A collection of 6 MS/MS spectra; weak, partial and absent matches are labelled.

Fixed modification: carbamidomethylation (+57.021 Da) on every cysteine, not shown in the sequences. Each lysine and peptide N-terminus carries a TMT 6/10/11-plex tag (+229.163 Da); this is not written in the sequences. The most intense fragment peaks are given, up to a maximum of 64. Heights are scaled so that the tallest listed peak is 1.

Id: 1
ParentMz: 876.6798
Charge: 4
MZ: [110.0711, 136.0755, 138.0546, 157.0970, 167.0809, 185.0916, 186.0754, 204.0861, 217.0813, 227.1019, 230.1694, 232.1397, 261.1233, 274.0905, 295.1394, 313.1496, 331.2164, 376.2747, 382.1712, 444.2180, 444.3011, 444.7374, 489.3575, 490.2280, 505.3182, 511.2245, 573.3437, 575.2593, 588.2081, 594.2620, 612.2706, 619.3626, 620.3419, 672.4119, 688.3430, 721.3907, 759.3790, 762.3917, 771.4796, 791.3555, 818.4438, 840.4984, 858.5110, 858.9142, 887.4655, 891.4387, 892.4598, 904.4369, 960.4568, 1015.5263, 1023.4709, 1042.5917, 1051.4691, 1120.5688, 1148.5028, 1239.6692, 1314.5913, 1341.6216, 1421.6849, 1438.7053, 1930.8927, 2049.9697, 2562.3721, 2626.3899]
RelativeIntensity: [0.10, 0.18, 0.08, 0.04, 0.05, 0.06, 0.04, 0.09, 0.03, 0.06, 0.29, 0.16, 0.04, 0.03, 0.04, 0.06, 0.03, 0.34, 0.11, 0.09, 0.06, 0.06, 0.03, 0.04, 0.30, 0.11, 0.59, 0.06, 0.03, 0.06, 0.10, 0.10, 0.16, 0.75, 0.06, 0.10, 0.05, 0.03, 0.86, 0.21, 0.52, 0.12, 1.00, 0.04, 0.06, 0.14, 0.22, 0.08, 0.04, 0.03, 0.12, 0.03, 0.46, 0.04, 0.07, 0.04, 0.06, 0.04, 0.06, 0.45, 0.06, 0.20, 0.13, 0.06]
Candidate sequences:
#1 TLEVVSPSQSVTGSAGHTPYYQS(ph)PTDEK - near certain, 98%
Bond coverage: 12 of 27; Neutral mass: 3502.690 Da
Matched peaks:
* 858.5110 = b6
* 771.4796 = b5
* 672.4119 = b4
* 573.3437 = b3
* 818.4438 = y5
* 1438.7053 = y10-H3PO4
* 376.2747 = y1
* 505.3182 = y2
* 230.1694 = cleaved tag
* 2049.9697 = y17-H3PO4
* 136.0755 = Y immonium
* 620.3419 = y3
* 840.4984 = b6-H2O
* 110.0711 = H immonium
* 721.3907 = y4
* 444.3011 = b2
* 185.0916 = internal-SP
* 313.1496 = internal-PSQ
* 887.4655 = y6-H3PO4
* 1314.5913 = y22-H2O++
* 167.0809 = internal-SP-H2O
* 261.1233 = internal-PY
* 157.0970 = internal-SP-CO
* 1239.6692 = b10-H2O
* 295.1394 = internal-PSQ-H2O
* 1015.5263 = y7-H3PO4
* 1042.5917 = b8
* 217.0813 = internal-TD
* 331.2164 = b1

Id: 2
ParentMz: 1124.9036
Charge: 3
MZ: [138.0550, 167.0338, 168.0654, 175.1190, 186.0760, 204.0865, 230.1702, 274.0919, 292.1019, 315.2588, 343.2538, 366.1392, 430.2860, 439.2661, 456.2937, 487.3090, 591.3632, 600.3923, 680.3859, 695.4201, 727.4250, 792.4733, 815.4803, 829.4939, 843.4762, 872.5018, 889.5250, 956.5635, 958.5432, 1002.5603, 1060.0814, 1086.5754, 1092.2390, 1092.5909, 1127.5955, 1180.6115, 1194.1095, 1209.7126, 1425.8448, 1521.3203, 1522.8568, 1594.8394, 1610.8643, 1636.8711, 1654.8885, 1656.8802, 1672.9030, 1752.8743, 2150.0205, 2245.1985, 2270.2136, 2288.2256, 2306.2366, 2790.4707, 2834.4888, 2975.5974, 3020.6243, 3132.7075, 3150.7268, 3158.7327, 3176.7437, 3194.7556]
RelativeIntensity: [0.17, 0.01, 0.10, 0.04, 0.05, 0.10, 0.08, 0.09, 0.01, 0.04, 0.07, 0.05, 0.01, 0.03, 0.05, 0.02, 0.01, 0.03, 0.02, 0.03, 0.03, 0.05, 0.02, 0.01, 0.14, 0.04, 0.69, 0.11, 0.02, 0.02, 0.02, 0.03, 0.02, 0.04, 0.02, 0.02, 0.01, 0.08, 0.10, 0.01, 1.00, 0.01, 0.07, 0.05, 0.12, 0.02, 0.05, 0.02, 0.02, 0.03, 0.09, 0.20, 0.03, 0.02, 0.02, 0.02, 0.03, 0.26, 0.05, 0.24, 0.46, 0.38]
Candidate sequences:
#1 LSGINEIPRPFS(ph)PPVTSNTS(ph)PPPAAPLAR - very likely, 95%
Bond coverage: 14 of 28; Neutral mass: 3371.689 Da
Matched peaks:
* 1522.8568 = b12-H3PO4
* 889.5250 = y9
* 843.4762 = b6
* 1654.8885 = y17-H3PO4
* 956.5635 = b7
* 1209.7126 = b9
* 230.1702 = cleaved tag
* 343.2538 = b1
* 792.4733 = y8
* 456.2937 = y4
* 175.1190 = y1
* 315.2588 = a1
* 872.5018 = y9-NH3
* 695.4201 = y7
* 439.2661 = y4-NH3
* 727.4250 = b11++
* 600.3923 = b4
* 487.3090 = b3
* 815.4803 = a6
* 958.5432 = y10-H3PO4
* 1092.2390 = p-H3PO4+++
* 1002.5603 = b17-H3PO4++
* 1752.8743 = y17
* 430.2860 = b2

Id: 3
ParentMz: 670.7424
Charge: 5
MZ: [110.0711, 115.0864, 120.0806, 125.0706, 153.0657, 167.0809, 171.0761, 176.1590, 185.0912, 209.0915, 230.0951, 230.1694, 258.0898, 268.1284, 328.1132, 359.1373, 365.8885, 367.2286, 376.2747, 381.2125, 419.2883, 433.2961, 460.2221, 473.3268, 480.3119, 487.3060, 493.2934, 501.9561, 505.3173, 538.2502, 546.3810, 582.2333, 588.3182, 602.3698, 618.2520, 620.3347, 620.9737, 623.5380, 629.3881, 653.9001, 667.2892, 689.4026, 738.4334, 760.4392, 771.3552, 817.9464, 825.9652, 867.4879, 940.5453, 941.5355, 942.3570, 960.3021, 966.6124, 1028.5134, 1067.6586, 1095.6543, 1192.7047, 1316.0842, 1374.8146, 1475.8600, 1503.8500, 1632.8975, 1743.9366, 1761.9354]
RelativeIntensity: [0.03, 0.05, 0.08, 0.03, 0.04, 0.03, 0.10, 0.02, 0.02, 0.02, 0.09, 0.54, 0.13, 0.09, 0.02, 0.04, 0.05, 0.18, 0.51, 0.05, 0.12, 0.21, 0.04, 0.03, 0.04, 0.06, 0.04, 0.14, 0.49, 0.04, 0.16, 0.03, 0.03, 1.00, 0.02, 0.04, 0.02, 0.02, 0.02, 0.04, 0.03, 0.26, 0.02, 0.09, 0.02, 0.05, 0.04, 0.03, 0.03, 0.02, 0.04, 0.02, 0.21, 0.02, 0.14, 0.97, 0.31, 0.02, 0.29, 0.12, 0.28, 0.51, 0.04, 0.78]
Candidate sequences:
#1 HIKEEPLS(ph)EEEPCTSTAIASPEK - very likely, 85%
#2 HIKEEPLSEEEPCTS(ph)TAIASPEK - long shot, 5%
Localization is not certain.
Bond coverage: 11 of 22; Neutral mass: 3348.676 Da
Matched peaks for the first candidate:
* 602.3698 = y3
* 1095.6543 = b5
* 1761.9354 = b11-H3PO4
* 230.1694 = cleaved tag
* 376.2747 = y1
* 1632.8975 = b10-H3PO4
* 505.3173 = y2
* 1192.7047 = b6
* 1374.8146 = b8-H3PO4
* 1503.8500 = b9-H3PO4
* 689.4026 = y4
* 966.6124 = b4
* 367.2286 = b1
* 1067.6586 = a5
* 258.0898 = internal-PC
* 419.2883 = b3++
* 230.0951 = internal-PC-CO
* 760.4392 = y5
* 487.3060 = y2-H2O
* 365.8885 = b5+++
* 359.1373 = internal-PCT
* 480.3119 = b2
* 167.0809 = internal-SP-H2O
* 110.0711 = H immonium
* 618.2520 = internal-PCTSTA
* 185.0912 = internal-SP

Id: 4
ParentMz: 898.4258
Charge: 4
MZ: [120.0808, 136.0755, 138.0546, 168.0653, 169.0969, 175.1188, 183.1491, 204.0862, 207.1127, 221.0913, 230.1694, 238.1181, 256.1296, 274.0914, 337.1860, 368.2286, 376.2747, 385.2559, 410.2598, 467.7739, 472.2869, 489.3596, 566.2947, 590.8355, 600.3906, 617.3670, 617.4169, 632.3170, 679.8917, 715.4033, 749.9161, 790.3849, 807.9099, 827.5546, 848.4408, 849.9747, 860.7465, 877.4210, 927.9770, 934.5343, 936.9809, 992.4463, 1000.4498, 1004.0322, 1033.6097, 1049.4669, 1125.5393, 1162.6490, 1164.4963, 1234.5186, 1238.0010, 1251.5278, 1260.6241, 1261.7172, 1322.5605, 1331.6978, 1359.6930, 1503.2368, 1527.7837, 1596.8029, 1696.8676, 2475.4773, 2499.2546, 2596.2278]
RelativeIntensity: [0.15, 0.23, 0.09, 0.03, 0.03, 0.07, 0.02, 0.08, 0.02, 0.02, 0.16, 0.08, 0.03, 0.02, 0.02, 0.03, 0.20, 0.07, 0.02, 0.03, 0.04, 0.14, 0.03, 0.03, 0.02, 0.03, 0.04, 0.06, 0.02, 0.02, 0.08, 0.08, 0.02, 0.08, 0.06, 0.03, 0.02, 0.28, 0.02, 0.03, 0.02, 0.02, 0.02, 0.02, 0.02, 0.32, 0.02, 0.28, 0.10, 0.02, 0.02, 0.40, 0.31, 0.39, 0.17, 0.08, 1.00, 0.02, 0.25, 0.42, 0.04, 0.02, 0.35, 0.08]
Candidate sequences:
#1 KYS(ph)DVEVPASVTGYSFASDGDSGTCSPLR - near certain, 99%
Bond coverage: 16 of 28; Neutral mass: 3589.674 Da
Matched peaks:
* 1359.6930 = b7
* 1596.8029 = b10-H2O
* 1251.5278 = y12
* 1261.7172 = b7-H3PO4
* 1049.4669 = y10
* 1260.6241 = b6
* 877.4210 = y8
* 1162.6490 = b6-H3PO4
* 1527.7837 = b9
* 136.0755 = Y immonium
* 1322.5605 = y13
* 230.1694 = cleaved tag
* 120.0808 = F immonium
* 1164.4963 = y11
* 238.1181 = internal-PAS-H2O
* 790.3849 = y7
* 1331.6978 = a7
* 385.2559 = y3
* 175.1188 = y1
* 848.4408 = b11-H2O++
* 632.3170 = y5
* 1696.8676 = b11-NH3
* 472.2869 = y4
* 169.0969 = internal-PA
* 467.7739 = b4-H3PO4++
* 256.1296 = internal-PAS
* 934.5343 = b4-H3PO4
* 566.2947 = b5++
* 368.2286 = y3-NH3
* 807.9099 = b10++
* 992.4463 = y9
* 221.0913 = internal-GY
* 1033.6097 = b5-H3PO4
* 715.4033 = b9-H3PO4++
* 679.8917 = b8-H3PO4++
* 410.2598 = b3-H3PO4++

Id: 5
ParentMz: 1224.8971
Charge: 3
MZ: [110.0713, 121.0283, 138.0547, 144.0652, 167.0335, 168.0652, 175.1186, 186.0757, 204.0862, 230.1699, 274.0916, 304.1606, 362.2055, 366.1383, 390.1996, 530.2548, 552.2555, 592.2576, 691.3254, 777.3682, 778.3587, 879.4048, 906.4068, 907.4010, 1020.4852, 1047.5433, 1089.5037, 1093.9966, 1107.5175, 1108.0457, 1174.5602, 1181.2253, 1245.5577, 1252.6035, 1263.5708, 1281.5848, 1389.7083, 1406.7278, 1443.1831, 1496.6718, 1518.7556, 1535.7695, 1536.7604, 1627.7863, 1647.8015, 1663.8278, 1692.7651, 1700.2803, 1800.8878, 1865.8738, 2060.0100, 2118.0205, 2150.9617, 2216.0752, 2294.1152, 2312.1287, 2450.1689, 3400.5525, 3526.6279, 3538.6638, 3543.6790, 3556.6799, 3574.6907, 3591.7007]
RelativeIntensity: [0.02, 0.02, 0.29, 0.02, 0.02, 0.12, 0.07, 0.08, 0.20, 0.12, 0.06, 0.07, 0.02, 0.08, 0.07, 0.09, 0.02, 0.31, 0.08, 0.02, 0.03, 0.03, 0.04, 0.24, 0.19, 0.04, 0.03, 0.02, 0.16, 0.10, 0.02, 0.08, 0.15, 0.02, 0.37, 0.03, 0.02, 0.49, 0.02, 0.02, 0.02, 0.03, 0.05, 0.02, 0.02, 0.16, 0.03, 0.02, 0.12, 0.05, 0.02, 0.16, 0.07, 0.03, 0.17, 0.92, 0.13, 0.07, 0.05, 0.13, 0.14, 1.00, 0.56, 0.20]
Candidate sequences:
#1 CSDVSELSSS(ph)PPGPYHQEPYVCKPEER - very likely, 95%
Bond coverage: 18 of 26; Neutral mass: 3671.669 Da
Matched peaks:
* 2312.1287 = y17
* 1406.7278 = y9
* 1263.5708 = b10-H3PO4
* 592.2576 = b3
* 907.4010 = b6
* 1020.4852 = b7
* 2294.1152 = y17-H2O
* 1663.8278 = y11
* 2118.0205 = y15
* 1107.5175 = b8
* 230.1699 = cleaved tag
* 1800.8878 = y12
* 1108.0457 = y16++
* 530.2548 = y4
* 691.3254 = b4
* 3400.5525 = b26-H3PO4
* 304.1606 = y2
* 175.1186 = y1
* 390.1996 = b1
* 1536.7604 = y10 M+1
* 1047.5433 = y6
* 1089.5037 = b8-H2O
* 1535.7695 = y10
* 778.3587 = b5
* 879.4048 = a6
* 362.2055 = a1
* 1389.7083 = y9-NH3
* 1518.7556 = y10-NH3
* 552.2555 = internal-PGPYH
* 110.0713 = H immonium

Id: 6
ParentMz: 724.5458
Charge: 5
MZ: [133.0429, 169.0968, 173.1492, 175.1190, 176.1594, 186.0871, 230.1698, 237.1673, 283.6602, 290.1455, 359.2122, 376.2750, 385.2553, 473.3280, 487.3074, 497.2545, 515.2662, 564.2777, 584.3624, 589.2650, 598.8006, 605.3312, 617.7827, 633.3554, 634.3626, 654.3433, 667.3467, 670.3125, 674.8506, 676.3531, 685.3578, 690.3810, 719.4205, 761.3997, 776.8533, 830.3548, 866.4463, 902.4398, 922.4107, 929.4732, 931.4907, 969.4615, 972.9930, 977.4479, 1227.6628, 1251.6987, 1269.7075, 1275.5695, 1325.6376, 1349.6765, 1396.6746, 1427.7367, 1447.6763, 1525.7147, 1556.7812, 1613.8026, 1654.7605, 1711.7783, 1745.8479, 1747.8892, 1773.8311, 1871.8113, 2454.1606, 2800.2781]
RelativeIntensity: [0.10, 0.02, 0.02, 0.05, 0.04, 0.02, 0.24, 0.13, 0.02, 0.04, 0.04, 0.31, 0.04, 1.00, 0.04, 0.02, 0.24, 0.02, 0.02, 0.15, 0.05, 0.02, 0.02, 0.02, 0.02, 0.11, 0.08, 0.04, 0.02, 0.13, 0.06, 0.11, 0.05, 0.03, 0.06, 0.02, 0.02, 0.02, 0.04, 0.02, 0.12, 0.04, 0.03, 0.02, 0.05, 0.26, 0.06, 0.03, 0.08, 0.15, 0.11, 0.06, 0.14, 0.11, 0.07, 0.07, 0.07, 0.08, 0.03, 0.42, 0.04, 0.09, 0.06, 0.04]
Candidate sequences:
#1 ESS(ph)PEKEAEEGCPEKESEEGCPK - likely, 75%
#2 ES(ph)SPEKEAEEGCPEKESEEGCPK - long shot, 20%
Localization is not certain.
Neutral mass: 3617.693 Da
Matched peaks for the first candidate:
* 473.3280 = y2
* 1747.8892 = y11
* 376.2750 = y1
* 230.1698 = cleaved tag
* 515.2662 = b3-H3PO4
* 237.1673 = y2++
* 1396.6746 = b8
* 690.3810 = y4
* 1525.7147 = b9
* 133.0429 = C(cam) immonium
* 1871.8113 = b12
* 1325.6376 = b7
* 1711.7783 = b11
* 1654.7605 = b10
* 1613.8026 = b11-H3PO4
* 1556.7812 = b10-H3PO4
* 1427.7367 = b9-H3PO4
* 598.8006 = b6++
* 1227.6628 = b7-H3PO4
* 2800.2781 = b18
* 487.3074 = internal-EK
* 1773.8311 = b12-H3PO4
* 359.2122 = b1
* 761.3997 = y9++
* 584.3624 = internal-PEK
* 929.4732 = internal-PEKESE
* 633.3554 = y3

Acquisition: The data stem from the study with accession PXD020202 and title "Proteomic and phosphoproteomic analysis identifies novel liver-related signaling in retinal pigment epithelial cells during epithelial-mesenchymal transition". In terms of species, the sample is from Homo sapiens. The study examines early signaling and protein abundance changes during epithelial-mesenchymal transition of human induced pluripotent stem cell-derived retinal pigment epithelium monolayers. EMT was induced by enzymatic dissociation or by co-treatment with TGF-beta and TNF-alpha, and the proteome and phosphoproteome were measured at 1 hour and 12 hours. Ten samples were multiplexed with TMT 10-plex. Digest: trypsin. Instrument: Q Exactive. Charge deconvolution was applied to those fragments whose charge was readable.